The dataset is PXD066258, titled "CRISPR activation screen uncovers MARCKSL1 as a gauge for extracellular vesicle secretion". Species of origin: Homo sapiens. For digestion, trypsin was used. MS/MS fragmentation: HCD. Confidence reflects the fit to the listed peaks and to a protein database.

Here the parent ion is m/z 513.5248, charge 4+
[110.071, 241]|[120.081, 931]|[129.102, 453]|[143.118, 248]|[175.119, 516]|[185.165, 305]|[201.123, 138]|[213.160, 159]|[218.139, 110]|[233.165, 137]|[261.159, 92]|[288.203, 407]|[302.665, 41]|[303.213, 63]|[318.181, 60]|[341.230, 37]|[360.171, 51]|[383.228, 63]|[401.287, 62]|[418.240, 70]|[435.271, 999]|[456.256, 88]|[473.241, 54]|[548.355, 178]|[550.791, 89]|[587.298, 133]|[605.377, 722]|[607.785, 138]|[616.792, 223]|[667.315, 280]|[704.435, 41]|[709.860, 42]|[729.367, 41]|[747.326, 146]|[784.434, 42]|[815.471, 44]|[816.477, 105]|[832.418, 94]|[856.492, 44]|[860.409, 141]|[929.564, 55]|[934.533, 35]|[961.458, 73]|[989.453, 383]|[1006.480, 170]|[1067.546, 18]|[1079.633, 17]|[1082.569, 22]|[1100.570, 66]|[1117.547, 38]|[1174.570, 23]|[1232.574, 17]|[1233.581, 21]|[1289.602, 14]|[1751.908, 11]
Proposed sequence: AIRDMC(+57.02)LEKDTLGLFLR
Estimated confidence: 0.99
Alternatives: none
Molecular formula: C89H151N25O26S2
Monoisotopic mass: 2050.0704 Da
Cleavages seen: 14 of 16
Protein match: U5 small nuclear ribonucleoprotein 200 kDa helicase (SNRNP200, O75643)
Assignments: 435.271 is y3, 120.081 is imm F, 605.377 is y5, 175.119 is y1, 288.203 is y2, 989.453 is b8, 667.315 is b11++, 616.792 is b10++, 548.355 is y4, 747.326 is b6, 860.409 is b7, 607.785 is b10-H2O++, 233.165 is int(LF-CO), 587.298 is b5, 218.139 is y3++, 832.418 is a7, 261.159 is int(LF), 456.256 is b4, 961.458 is a8, 418.240 is y3-NH3, 318.181 is int(GLF), 1117.547 is b9, 341.230 is b3, 934.533 is y8, 1233.581 is b10 iso1, 1232.574 is b10